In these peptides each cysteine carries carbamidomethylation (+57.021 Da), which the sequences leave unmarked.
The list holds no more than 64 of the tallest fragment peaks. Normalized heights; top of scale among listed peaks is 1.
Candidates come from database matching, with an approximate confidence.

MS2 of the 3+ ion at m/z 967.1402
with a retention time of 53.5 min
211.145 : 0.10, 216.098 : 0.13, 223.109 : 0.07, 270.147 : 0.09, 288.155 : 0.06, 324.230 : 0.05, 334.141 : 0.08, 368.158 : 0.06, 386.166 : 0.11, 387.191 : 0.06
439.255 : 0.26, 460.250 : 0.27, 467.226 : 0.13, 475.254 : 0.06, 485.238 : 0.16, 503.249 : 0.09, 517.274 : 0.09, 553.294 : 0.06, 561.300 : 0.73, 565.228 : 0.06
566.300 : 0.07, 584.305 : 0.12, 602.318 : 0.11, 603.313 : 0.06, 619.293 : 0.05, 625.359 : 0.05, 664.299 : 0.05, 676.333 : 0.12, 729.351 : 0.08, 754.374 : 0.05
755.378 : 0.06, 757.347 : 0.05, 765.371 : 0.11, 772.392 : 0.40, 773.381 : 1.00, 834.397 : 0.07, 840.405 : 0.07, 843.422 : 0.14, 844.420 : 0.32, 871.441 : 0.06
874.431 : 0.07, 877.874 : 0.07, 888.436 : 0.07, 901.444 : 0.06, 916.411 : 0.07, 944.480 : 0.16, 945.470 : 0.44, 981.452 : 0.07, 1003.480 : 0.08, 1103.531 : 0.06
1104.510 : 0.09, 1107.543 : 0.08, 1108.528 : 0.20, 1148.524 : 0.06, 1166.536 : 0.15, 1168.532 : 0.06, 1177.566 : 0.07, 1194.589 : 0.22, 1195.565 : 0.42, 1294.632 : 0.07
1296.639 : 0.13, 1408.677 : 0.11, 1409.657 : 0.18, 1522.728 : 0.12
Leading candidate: SQSTVVYSEANPLIDVSYTAPN(+0.98)TPTSR with an M+1 precursor (prob. 90%)
Monoisotopic mass: 2897.3931 Da; Cleavages seen: 17 of 26; Order taken from the database: S1-Q2, S3-V5, S8-E9, A10-N11, P12-L13, P24-R27
Matched peaks: 460.250 (y4); 561.300 (y5); 676.333 (y6); 773.381 (y7); 387.191 (y7++); 844.420 (y8); 945.470 (y9); 1108.528 (y10); 1195.565 (y11); 1294.632 (y12); 1409.657 (y13); 1522.728 (y14); 216.098 (b2); 503.249 (b5); 602.318 (b6); 765.371 (b7); 981.452 (b9); 1166.536 (b11); 755.378 (y7-H2O); 1177.566 (y11-H2O); 386.166 (b4-H2O); 485.238 (b5-H2O); 584.305 (b6-H2O); 834.397 (b8-H2O); 1148.524 (b11-H2O); 475.254 (a5); 211.145 (int(PL)); 270.147 (int(TAP)); 288.155 (int(STV)); 324.230 (int(PLI)); 439.255 (int(PLID)); 625.359 (int(PLIDVS))

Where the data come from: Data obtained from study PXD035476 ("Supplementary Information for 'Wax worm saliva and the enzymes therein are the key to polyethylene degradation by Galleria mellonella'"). Source organism: Galleria mellonella. The sample: material: saliva; time: larva; medium: beeswax. Proteins were cut into peptides with trypsin. Measured on Q Exactive HF.